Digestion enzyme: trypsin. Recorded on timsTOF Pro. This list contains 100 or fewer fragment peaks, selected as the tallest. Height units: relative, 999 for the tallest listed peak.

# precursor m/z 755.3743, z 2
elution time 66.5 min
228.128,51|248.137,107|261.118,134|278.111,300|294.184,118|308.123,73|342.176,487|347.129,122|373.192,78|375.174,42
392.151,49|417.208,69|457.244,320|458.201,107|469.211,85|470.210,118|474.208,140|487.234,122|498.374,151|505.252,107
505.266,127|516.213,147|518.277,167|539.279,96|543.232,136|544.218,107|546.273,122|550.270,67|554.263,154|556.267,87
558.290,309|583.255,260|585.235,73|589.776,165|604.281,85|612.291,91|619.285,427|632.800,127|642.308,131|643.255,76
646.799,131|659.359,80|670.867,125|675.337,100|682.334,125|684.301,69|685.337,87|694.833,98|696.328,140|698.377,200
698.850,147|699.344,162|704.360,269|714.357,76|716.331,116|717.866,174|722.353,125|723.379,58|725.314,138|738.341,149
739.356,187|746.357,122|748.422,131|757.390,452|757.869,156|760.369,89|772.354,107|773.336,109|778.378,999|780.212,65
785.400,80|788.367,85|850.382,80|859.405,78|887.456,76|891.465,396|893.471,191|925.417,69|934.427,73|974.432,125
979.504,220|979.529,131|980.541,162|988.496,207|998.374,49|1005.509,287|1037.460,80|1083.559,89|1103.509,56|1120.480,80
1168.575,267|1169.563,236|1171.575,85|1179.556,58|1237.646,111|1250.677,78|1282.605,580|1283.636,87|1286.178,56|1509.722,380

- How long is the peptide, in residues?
  12 residues in total.

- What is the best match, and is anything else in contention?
  NINYNIGYTYFK
Chance of being right: 99%
Other possibilities: -

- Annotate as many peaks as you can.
  294.184 (y2), 342.176 (b3), 457.244 (y3), 487.234 (b4-H2O), 558.290 (y4), 619.285 (b5), 632.800 (y10-H2O++), 714.357 (b6-H2O), 746.357 (precursor-H2O++), 760.369 (y6-H2O), 772.354 (b7-NH3), 778.378 (y6), 891.465 (y7), 934.427 (b8-H2O), 988.496 (y8-NH3), 1005.509 (y8), 1168.575 (y9), 1282.605 (y10)

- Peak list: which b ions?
  b3 and b5.

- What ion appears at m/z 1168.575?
  The m/z 1168.575 peak is y9, meaning the last 9 residues (YNIGYTYFK), charge 1+.

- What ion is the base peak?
  That peak, m/z 778.378, is y6: the last 6 residues (GYTYFK), charge 1+.